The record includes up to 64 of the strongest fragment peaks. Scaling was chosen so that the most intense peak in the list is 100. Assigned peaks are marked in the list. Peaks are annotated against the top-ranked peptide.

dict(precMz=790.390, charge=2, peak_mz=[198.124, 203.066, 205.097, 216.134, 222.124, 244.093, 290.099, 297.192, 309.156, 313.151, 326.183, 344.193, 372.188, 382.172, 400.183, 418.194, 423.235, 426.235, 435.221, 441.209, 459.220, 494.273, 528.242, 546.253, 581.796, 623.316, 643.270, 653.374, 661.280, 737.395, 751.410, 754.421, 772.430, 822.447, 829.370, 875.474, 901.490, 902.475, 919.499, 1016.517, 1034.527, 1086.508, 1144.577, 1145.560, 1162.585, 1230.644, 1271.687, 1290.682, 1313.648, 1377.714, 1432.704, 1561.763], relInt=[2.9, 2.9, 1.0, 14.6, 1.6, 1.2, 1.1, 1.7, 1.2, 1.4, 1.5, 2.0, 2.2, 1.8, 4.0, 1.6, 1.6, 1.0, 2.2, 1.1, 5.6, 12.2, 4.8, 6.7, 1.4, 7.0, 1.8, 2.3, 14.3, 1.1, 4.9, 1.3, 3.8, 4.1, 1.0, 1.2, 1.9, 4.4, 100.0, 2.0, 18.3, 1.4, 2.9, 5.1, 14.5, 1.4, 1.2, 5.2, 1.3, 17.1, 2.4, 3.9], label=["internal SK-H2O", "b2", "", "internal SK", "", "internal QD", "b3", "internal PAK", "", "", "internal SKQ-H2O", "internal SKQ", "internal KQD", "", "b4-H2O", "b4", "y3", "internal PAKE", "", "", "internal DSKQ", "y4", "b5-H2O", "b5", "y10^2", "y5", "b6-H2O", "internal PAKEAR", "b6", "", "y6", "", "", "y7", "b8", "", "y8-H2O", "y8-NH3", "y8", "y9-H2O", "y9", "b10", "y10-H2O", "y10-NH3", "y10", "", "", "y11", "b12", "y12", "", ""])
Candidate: SDSKQDPAKEARTF, 99%
Modified residues: none | Chemical formula: C66H106N20O25 | Monoisotopic mass: 1578.7638 Da | Bond coverage: 11 of 13 | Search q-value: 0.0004 | Source protein: Elongation factor 1-alpha (eef-1A.1, P53013)

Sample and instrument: organism=Caenorhabditis elegans. Conditions of this sample: strain: syp-4::ha(ie29); gfp::cosa-1(meIs8); genotype: HA-tagged SYP-4, GFP-tagged COSA-1; material: meiotic nuclei from germline; time: young adult (48 hours after L1); medium: peptone-enriched nematode growth medium with E. coli OP50; treatment: bait: anti-HA antibody (SYP-4::HA); extract: anti-HA immunoprecipitation, in-gel digestion. Digested with chymotrypsin.